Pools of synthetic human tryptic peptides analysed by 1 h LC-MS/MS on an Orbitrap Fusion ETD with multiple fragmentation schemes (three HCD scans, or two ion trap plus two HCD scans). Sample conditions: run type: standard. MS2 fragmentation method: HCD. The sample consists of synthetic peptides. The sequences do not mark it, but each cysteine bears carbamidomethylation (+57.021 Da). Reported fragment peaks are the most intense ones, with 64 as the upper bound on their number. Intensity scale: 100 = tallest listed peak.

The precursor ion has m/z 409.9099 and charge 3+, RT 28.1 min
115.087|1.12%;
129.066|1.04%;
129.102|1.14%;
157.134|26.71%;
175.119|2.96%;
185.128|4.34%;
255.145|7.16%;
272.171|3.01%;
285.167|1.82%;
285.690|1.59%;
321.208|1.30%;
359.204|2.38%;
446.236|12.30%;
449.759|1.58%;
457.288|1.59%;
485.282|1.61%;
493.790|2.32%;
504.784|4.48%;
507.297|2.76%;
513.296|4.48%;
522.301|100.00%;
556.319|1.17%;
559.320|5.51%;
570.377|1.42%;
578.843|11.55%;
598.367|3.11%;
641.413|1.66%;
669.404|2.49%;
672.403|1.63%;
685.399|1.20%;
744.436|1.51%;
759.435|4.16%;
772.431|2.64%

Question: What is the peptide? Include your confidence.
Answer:
1) ALGARSLLSSPR (prob. 99%)

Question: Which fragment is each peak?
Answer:
  129.07 GA internal
  157.13 a2
  175.12 y1
  185.13 b2
  255.15 y2-NH3
  272.17 y2
  285.17 GAR internal
  359.20 y3
  446.24 y4
  449.76 y8-NH3(2+)
  485.28 y9-NH3(2+)
  493.79 y9(2+)
  513.30 y10-H2O(2+)
  522.30 y10(2+)
  556.32 b6
  559.32 y5
  578.84 y11(2+)
  641.41 a7
  669.40 b7
  672.40 y6
  759.44 y7

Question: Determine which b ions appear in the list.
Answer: b2, b6 and b7.

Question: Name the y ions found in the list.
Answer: y1, y2, y3, y4, y5, y6, y7, y9, y10 and y11.